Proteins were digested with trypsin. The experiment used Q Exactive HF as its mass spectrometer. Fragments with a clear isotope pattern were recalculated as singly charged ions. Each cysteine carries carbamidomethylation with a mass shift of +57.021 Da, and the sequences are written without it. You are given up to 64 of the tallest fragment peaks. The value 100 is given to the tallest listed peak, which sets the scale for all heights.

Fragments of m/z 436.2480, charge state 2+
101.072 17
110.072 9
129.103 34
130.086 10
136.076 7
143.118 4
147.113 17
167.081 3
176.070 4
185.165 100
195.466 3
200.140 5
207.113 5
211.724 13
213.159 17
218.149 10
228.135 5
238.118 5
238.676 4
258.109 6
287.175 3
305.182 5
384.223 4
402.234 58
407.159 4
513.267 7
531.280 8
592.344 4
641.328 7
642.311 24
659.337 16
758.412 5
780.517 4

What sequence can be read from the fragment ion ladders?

The precursor ion at m/z 436.2480 carries charge 2+, so its neutral mass is 870.481 Da.

From a start of water plus a proton (19.018), the y ions read from the C-terminal end:
y1 147.113: +128.095 = K
y2 218.149: +71.036 = A
y3 305.182: +87.033 = S
y4 402.234: +97.052 = P
y5 531.280: +129.046 = E
y6 659.337: +128.057 = Q
y7 758.412: +99.075 = V
The last y ion falls 113.08 short of MH+, which corresponds to L/I

We match the spectrum to LVQEPSAK, calculated mass 870.481 Da. Telling L from I takes more than these masses.

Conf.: 0.99
Annotation:
imm(Q): 101.072
y1-H2O: 129.103
y1-NH3: 130.086
y1: 147.113
a2: 185.165
y2-H2O: 200.140
b2: 213.159
y2: 218.149
int. VQ: 228.135
int. QE: 258.109
y3-H2O: 287.175
y3: 305.182
y4-H2O: 384.223
y4: 402.234
y5-H2O: 513.267
y5: 531.280
y6-H2O: 641.328
y6-NH3: 642.311
y6: 659.337
y7: 758.412